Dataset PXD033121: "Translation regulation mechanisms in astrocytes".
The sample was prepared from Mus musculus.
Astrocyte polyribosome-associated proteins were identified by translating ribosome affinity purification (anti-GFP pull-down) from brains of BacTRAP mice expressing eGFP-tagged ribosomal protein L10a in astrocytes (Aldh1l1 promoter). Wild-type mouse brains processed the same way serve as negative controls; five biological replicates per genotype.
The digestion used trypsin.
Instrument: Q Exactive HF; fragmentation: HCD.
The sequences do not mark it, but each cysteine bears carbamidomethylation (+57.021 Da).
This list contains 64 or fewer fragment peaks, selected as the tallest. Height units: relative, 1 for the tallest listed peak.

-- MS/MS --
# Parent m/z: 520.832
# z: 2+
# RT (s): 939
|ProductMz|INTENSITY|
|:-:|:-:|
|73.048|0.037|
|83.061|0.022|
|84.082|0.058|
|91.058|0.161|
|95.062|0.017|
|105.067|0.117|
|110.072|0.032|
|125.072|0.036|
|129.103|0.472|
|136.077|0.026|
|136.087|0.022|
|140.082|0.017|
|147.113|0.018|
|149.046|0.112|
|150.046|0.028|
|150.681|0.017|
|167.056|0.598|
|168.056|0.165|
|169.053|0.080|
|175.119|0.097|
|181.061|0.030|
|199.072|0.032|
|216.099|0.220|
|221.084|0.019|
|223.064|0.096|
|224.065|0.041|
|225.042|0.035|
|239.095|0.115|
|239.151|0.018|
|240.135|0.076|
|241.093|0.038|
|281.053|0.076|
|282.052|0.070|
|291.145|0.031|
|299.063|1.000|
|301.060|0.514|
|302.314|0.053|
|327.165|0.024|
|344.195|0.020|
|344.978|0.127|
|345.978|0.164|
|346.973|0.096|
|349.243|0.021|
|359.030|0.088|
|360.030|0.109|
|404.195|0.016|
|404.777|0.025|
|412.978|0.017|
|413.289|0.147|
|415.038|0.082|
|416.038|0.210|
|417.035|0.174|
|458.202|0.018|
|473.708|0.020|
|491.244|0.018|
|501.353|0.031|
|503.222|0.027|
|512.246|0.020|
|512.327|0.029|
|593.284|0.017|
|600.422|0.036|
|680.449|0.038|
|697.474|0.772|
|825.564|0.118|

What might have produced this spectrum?
- SQKPVVVKR - very high, 99%

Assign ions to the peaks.
84.082,imm. K-NH3
175.119,y1
199.072,b2-NH3
216.099,b2
327.165,b3-NH3
344.195,b3
349.243,y6++
404.777,y7-NH3++
413.289,y7++
501.353,y4
600.422,y5
680.449,y6-NH3
697.474,y6
825.564,y7

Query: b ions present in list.
b2 and b3.